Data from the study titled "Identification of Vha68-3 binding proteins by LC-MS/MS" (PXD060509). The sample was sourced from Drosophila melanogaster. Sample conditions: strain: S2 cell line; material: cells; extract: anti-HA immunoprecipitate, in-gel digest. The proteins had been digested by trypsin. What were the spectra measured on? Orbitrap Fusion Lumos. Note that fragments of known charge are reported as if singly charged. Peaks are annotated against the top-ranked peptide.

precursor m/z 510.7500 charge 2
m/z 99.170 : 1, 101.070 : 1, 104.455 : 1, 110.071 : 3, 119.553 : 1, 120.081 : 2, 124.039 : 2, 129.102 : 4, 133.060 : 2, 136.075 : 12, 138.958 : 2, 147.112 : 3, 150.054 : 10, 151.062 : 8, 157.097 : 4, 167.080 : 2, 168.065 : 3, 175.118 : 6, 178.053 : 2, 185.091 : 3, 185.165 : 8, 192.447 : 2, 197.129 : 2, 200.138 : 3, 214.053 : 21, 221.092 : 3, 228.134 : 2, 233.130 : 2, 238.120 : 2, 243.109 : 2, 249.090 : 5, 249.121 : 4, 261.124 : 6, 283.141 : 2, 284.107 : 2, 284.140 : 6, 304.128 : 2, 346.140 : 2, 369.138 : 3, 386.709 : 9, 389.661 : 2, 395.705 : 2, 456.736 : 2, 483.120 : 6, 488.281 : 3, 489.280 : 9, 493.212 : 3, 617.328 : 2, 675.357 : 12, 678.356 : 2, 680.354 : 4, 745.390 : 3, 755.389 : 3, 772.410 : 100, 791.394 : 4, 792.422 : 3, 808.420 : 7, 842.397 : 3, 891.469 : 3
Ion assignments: 175.12 -> y1, 489.28 -> y4, 675.36 -> y5, 772.41 -> y6, 386.71 -> y6(2+), 249.09 -> b2, 346.14 -> b3, 755.39 -> y6-NH3, 185.09 -> b2-CH4SO, 221.09 -> a2, 200.14 -> LN-CO internal, 228.13 -> LN internal, 284.14 -> PW internal
Top hit: TM[Oxidation]PWLNSR [90%]
Molecular formula: C44H69N13O13S; Monoisotopic mass: 1019.4859 Da; Error: -0.4 ppm; Intensity explained: 49%; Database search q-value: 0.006; Protein's organism: Drosophila melanogaster